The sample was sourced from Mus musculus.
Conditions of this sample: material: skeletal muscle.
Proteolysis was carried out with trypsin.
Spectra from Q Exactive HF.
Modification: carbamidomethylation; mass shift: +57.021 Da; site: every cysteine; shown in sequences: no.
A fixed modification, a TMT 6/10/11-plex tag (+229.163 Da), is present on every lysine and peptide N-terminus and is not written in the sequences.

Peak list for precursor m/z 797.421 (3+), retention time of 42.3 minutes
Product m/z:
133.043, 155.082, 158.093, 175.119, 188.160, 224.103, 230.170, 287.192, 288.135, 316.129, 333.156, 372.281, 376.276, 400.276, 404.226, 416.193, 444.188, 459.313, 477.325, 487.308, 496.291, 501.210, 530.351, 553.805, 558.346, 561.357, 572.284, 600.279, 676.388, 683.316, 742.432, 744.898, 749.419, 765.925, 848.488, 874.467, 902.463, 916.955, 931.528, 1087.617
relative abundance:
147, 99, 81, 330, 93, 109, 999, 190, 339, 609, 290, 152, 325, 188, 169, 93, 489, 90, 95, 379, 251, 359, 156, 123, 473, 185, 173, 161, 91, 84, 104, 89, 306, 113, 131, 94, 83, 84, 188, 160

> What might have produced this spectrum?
{"GLSAPSCPGLDDKTEASAR": "very high"}

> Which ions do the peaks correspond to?
133.04 [imm C(cam)]; 158.09 [y1-NH3]; 175.12 [y1]; 230.17 [cleaved tag]; 287.19 [b1]; 372.28 [a2]; 400.28 [b2]; 404.23 [y4]; 459.31 [a3]; 487.31 [b3]; 496.29 [y7++]; 530.35 [a4]; 553.81 [y8++]; 558.35 [b4]; 742.43 [b6]; 744.90 [y12++]; 874.47 [a7]; 902.46 [b7]; 916.96 [y15++]

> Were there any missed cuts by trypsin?
After K13; 1 in total.

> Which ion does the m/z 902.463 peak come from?
That's b7 at m/z 902.463, in other words the first 7 residues (GLSAPSC), charge 1+.

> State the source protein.
Perilipin-1 (Plin1, Q8CGN5), residues 458 to 476.